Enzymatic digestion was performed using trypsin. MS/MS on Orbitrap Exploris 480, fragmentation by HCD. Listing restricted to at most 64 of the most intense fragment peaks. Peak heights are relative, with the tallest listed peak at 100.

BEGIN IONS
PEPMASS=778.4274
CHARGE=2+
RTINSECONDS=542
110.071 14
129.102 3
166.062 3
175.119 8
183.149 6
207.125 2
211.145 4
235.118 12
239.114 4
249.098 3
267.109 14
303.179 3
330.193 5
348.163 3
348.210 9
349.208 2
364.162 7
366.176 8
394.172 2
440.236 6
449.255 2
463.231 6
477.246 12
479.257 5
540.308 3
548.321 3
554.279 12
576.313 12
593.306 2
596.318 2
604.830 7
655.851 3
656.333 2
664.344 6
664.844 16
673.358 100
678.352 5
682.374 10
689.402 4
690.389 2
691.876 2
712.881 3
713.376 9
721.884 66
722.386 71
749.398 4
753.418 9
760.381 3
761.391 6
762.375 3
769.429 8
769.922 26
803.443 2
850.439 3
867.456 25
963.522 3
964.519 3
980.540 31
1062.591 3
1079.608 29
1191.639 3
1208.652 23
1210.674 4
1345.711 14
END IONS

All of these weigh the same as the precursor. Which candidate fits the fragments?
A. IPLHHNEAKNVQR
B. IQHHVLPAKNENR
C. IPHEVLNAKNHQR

C.

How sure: 99%
Matched peaks:
110.071	imm H
175.119	y1
183.149	a2
207.125	int PH-CO
211.145	b2
235.118	int PH
239.114	int HE-CO
249.098	int HE-H2O
267.109	int HE
303.179	y2
330.193	b3-H2O
364.162	int PHE
366.176	int HEV
440.236	y3
449.255	a4
463.231	int PHEV
477.246	b4
540.308	y9 2+
548.321	a5
554.279	y4
576.313	b5
596.318	y10-NH3 2+
604.830	y10 2+
664.844	y11-NH3 2+
673.358	y11 2+
682.374	y5
689.402	b6
712.881	y12-H2O 2+
713.376	y12-NH3 2+
721.884	y12 2+
722.386	y12 2+ isotope
753.418	y6
769.429	p-H2O 2+
769.922	p-NH3 2+
803.443	b7
867.456	y7
963.522	y8-NH3
964.519	y8-NH3 isotope
980.540	y8
1062.591	y9-NH3
1079.608	y9
1208.652	y10
1345.711	y11